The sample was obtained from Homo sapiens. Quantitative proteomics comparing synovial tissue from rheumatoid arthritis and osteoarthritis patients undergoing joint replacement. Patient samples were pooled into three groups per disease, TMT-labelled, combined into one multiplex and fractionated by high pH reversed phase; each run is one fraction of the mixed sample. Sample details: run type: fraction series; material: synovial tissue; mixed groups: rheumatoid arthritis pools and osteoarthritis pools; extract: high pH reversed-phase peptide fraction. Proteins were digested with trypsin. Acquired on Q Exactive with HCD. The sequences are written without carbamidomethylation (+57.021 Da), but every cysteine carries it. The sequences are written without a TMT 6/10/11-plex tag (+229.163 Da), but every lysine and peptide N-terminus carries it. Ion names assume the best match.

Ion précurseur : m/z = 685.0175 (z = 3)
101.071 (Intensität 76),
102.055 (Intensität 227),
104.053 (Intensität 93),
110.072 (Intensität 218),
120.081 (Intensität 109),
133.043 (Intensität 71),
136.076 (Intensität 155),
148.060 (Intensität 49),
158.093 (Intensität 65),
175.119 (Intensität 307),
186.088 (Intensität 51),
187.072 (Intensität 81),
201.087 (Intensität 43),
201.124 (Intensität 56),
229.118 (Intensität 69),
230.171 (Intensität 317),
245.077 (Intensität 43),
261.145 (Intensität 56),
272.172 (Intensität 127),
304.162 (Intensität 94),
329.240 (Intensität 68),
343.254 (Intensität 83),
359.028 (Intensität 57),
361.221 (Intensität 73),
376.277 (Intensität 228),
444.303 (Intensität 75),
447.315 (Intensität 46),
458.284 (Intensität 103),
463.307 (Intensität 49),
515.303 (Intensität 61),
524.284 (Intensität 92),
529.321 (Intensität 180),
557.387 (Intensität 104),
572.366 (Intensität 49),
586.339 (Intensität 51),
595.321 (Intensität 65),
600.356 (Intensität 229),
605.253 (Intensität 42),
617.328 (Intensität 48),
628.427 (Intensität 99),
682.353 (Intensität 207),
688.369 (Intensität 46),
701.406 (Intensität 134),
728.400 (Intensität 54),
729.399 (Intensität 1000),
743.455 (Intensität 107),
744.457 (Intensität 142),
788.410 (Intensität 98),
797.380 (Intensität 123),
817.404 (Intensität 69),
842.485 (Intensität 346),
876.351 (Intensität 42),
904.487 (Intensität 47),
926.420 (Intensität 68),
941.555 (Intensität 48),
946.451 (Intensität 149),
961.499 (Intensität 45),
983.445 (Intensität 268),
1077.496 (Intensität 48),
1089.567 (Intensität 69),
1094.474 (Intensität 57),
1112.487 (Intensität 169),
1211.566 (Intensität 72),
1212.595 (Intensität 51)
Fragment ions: 175.119 y1 +R, 361.221 y3 +SV, 524.284 y4 +Y, 595.321 y5 +A, 682.353 y6 +S, 797.380 y7 +D, 926.420 y8 +E, 983.445 y9 +G, 1112.487 y10 +E, 1211.566 y11 +V, 329.240 b1 +V, 458.284 b2 +E, 529.321 b3 +A, 600.356 b4 +A, 729.399 b5 +E, 842.485 b6 +I, 941.555 b7 +V, 158.093 y1-NH3, 1094.474 y10-H2O, 572.366 a4, 701.406 a5, 187.072 int. EG, 201.087 int. EA, 201.124 int. VE-CO, 229.118 int. VE, 245.077 int. ED, 102.055 imm. E, 136.076 imm. Y, 230.171 cleaved tag
Best match: VEAAEIVEGEDSAYSVR
ID confidence: 99%
Other candidates: none close
Mods: only the fixed ones; Precursor error: +4.5 ppm; Intensity explained: 62%; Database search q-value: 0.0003; From protein: Filamin-C (FLNC, Q14315); Residues: 2261-2277; Species: Homo sapiens; Observed mass: 2052.031 Da